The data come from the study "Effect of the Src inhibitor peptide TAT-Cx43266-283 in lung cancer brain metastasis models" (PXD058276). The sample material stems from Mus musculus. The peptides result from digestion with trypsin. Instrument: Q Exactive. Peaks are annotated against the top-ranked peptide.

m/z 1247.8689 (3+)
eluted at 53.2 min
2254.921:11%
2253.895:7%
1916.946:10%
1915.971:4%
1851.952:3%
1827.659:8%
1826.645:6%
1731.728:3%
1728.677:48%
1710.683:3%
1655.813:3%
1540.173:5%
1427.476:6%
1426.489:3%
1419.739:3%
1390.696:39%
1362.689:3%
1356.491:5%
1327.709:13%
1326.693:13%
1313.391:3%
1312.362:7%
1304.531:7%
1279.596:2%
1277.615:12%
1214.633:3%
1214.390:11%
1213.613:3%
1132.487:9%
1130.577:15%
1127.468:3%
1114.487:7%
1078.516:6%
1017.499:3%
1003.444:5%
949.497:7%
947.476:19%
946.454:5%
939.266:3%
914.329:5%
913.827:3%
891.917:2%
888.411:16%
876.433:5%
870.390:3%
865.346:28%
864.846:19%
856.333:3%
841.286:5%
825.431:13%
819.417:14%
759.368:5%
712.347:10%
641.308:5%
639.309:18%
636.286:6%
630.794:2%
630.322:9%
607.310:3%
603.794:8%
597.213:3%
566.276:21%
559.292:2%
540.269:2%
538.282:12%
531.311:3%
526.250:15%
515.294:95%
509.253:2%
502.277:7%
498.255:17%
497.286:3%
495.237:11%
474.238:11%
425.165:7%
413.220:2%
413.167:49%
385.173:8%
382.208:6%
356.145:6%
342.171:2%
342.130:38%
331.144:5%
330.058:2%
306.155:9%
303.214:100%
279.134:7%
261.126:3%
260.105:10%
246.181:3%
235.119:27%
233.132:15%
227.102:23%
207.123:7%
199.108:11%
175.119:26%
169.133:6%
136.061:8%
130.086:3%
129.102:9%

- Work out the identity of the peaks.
  175.12 y1; 303.21 y2; 515.29 y4; 630.32 y5; 759.37 y6; 888.41 y7; 1003.44 y8; 1132.49 y9; 1304.53 y11; 1826.65 y15; 913.83 y15++; 261.13 b2; 495.24 b4; 566.28 b5; 819.42 b8; 947.48 b9; 474.24 b9++; 1078.52 b10; 603.79 b11++; 1277.62 b12; 639.31 b12++; 1390.70 b13; 497.29 y4-H2O; 870.39 y7-H2O; 1728.68 y15-H3PO4; 864.85 y15-H3PO4++; 1127.47 y20-H3PO4++; 502.28 b5-CH4SO; 1213.61 b12-CH4SO; 630.79 b12-NH3++; 1326.69 b13-CH4SO; 1851.95 b18-CH4SO; 233.13 a2; 538.28 a5; 199.11 internal PE-CO; 207.12 internal PH-CO; 227.10 internal PE; 235.12 internal PH; 260.11 internal QM; 306.16 internal PHA; 331.14 internal MQA; 342.13 internal PED; 356.15 internal PEE; 382.21 internal PGVQ; 413.17 internal PEDA; 526.25 internal PEDAI; 641.31 internal PGVQMQ; 865.35 y15-H3PO4++ M+1; 914.33 y15++ M+1; 1827.66 y15 M+1

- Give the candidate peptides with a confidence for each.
  M(ox)LPHAPGVQMQAIPEDAIPEES(ph)GDEDEEDPDKR
Chance of being right: 0.99
Alternative assignments: none close

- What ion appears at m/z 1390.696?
  At m/z 1390.696: b13, corresponding to the first 13 residues (MLPHAPGVQMQAI), charge 1+.

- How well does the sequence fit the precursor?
  Theoretical m/z 1247.8692; mass error -0.3 ppm.

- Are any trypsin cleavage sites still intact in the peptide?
  1; cleavage was missed after K32.

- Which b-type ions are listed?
  b2, b4, b5, b8, b9, b10, b11, b12 and b13.